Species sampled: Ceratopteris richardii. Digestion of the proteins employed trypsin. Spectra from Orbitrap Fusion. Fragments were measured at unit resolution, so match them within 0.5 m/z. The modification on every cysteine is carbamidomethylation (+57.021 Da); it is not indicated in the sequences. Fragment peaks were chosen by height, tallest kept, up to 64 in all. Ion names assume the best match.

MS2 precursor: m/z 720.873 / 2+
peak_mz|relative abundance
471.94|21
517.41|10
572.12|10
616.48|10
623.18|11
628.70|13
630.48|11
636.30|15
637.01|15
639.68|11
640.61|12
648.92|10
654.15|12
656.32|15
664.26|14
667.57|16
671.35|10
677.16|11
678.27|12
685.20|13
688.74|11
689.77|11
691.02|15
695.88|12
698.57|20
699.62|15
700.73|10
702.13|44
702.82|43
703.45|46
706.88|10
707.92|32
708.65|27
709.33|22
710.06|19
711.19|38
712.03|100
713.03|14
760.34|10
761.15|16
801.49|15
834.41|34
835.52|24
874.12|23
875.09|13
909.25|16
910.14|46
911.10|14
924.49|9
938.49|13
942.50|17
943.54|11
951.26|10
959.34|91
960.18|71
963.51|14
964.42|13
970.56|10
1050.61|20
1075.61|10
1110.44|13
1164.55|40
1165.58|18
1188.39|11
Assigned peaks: 517.41 is y(5); 630.48 is y(6); 834.41 is y(8); 963.51 is y(9); 1050.61 is y(10); 1164.55 is y(11); 664.26 is b(6); 924.49 is b(8); 1110.44 is b(10); 712.03 is precursor-H2O²⁺; 1165.58 is y(11) 13C
First choice: IYNSEGFLGEALK 99%
Chemical formula: C66H101N15O21
Calculated monoisotopic mass: 1439.7296 Da
Matched intensity: 21%
Bond coverage: 8 of 12
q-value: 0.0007
Protein's organism: Ceratopteris richardii